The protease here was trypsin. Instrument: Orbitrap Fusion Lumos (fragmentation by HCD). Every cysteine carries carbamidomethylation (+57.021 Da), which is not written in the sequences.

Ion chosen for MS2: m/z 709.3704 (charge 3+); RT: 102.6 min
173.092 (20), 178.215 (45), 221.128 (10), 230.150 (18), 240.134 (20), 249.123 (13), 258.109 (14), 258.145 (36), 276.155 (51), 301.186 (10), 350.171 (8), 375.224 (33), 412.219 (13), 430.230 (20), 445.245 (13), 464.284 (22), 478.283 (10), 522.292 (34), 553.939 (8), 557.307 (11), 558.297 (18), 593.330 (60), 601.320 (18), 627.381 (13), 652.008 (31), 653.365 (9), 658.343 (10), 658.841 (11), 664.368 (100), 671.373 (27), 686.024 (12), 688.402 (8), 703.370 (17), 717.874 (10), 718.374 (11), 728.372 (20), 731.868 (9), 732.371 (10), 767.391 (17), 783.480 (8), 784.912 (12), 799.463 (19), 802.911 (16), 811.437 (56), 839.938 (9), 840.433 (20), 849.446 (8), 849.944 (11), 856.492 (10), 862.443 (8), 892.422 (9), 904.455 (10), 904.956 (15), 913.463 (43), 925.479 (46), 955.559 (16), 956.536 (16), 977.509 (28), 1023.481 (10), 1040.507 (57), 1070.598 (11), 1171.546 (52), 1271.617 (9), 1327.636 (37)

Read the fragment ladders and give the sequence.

The neutral mass is 2125.089 Da for the 3+ precursor at m/z 709.3704.

The y series is read from the C-terminus and starts from water plus a proton (19.018):
y2 276.155: +257.137 = a gap, perhaps E + K, or R + T
y3 375.224: +99.069 = V
y4 522.292: +147.068 = F
y5 593.330: +71.038 = A
y6 664.368: +71.038 = A
y7 811.437: +147.069 = F
y8 925.479: +114.042 = N
y9 1040.507: +115.028 = D
y10 1171.546: +131.039 = M
y? 1327.636: +156.090 = a gap, perhaps R, or G + V
From: last y ion; to: whole peptide (MH+); difference: 798.46 = an open gap

Reading from the N-terminal end, the b series starts at a proton (1.007):
b2 173.092: +172.085 = a gap, perhaps A + T
b3 301.186: +128.094 = K
b4 430.230: +129.044 = E
b6 671.373: +241.143 = a gap, perhaps L/I + Q
b7 799.463: +128.090 = K
b8 856.492: +57.029 = G
b9 955.559: +99.067 = V

Sequence with mass gaps: [gap 172.085]KE[gap 241.143]KGVMDNFAAFV[gap 257.137].

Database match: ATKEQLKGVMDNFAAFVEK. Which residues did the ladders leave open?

172.085 = AT (calculated 172.085)
241.143 = QL (calculated 241.143)
257.137 = EK (calculated 257.138)
The peptide's calculated mass is 2125.088 Da.

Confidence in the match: 99%
Fragment matches: 276.155 y2, 375.224 y3, 522.292 y4, 593.330 y5, 664.368 y6, 811.437 y7, 925.479 y8, 1040.507 y9, 1171.546 y10, 1327.636 y12, 728.372 y13^2, 784.912 y14^2, 913.463 y16^2, 977.509 y17^2, 652.008 y17^3, 173.092 b2, 301.186 b3, 430.230 b4, 671.373 b6, 799.463 b7, 856.492 b8, 955.559 b9, 478.283 b9^2, 601.320 b11^2, 658.343 b12^2, 731.868 b13^2, 767.391 b14^2, 802.911 b15^2, 258.145 y2-H2O, 1023.481 y9-NH3, 839.938 y15-H2O^2, 840.433 y15-NH3^2, 904.455 y16-H2O^2, 904.956 y16-NH3^2, 412.219 b4-H2O, 653.365 b6-H2O, 703.370 prec-H2O^3, 230.150 int TK, 258.109 int EQ, 658.841 b12^2+i, 732.371 b13^2+i